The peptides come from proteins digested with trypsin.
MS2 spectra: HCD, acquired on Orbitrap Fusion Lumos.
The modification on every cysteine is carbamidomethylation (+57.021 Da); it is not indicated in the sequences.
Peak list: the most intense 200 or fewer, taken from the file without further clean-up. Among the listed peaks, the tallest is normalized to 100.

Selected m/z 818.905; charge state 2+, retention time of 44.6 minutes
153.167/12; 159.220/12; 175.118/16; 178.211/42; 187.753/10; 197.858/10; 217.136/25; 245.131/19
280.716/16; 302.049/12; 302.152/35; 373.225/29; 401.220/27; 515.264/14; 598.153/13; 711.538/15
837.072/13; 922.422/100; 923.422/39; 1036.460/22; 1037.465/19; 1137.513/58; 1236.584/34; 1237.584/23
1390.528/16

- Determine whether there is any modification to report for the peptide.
  The answer is no.

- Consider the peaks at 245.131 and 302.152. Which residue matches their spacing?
  A residue mass of 57.021, that of glycine (G), matches the observed gap of 57.021.

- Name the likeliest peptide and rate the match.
  MLGVVTNPTFTDADR
Assignment confidence: 0.99

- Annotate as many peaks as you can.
  - y1, 175.118
- y8, 922.422
- y9, 1036.460
- y10, 1137.513
- y11, 1236.584
- b2, 245.131
- b3, 302.152
- b4, 401.220
- a2, 217.136
- a4, 373.225
- y8 isotope, 923.422
- y9 isotope, 1037.465
- y11 isotope, 1237.584